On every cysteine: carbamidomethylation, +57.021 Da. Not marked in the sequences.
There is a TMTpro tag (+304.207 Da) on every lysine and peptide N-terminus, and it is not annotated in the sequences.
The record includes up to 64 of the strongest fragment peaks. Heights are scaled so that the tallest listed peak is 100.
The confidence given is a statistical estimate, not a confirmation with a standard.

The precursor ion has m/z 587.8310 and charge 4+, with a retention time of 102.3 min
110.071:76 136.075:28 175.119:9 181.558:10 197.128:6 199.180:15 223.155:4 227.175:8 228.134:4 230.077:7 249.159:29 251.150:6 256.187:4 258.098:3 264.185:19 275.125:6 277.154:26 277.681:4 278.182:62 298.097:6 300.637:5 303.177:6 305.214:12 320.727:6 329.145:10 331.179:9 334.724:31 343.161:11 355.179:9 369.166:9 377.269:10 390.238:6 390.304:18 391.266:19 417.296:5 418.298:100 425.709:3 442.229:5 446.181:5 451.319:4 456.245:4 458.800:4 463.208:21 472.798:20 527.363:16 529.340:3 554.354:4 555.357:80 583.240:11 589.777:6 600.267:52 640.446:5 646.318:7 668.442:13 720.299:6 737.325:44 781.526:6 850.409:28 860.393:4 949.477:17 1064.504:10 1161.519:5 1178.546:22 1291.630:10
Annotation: y1 +R at 175.119, y2 +Q at 303.177, y3 +C at 463.208, y4 +H at 600.267, y4²⁺ at 300.637, y5 +H at 737.325, y5²⁺ at 369.166, y6 +L at 850.409, y6²⁺ at 425.709, y7 +V at 949.477, y8 +D at 1064.504, y9 +N at 1178.546, y9²⁺ at 589.777, y10 +I at 1291.630, y10²⁺ at 646.318, b1 +L at 418.298, b2 +H at 555.357, b2²⁺ at 278.182, b3 +L at 668.442, b3²⁺ at 334.724, b4 +I at 781.526, b4²⁺ at 391.266, b5²⁺ +Y at 472.798, b6²⁺ +L at 529.340, y3-NH3 at 446.181, y4-NH3 at 583.240, y5-NH3 at 720.299, y9-NH3 at 1161.519, a1 at 390.304, a2 at 527.363, a3 at 640.446, internal-LI-CO at 199.180, internal-HL-CO at 223.155, internal-LI at 227.175, internal-IN at 228.134, internal-ND at 230.077, internal-IY-CO at 249.159, internal-HL at 251.150, internal-HH at 275.125, internal-IY at 277.154, internal-HC at 298.097, internal-NDV at 329.145, internal-IND at 343.161, internal-LIY at 390.238, internal-INDV at 442.229, internal-LIND at 456.245, immonium H at 110.071, immonium Y at 136.075, tag ion at 305.214
Rank 1: LHLIYLINDVLHHCQR - 99%
Molecular formula: C100[13C]7H171N29[15N]2O26S
Monoisotopic mass: 2347.2908 Da
Precursor mass error: +1.7 ppm
Intensity explained: 90%
Bonds covered: 15 of 15
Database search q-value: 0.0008
Protein match: Calcium homeostasis endoplasmic reticulum protein (CHERP, Q8IWX8)
Residues: 212-227
Protein's organism: Homo sapiens

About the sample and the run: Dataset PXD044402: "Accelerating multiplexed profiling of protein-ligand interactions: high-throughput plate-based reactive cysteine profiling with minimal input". The specimen is from Homo sapiens. Sample conditions: strain: HEK293T; material: cell lysate; extract: DBIA-labelled cysteine peptides, streptavidin enrichment. The peptides result from digestion with trypsin. Instrument = Orbitrap Eclipse; fragmentation = HCD.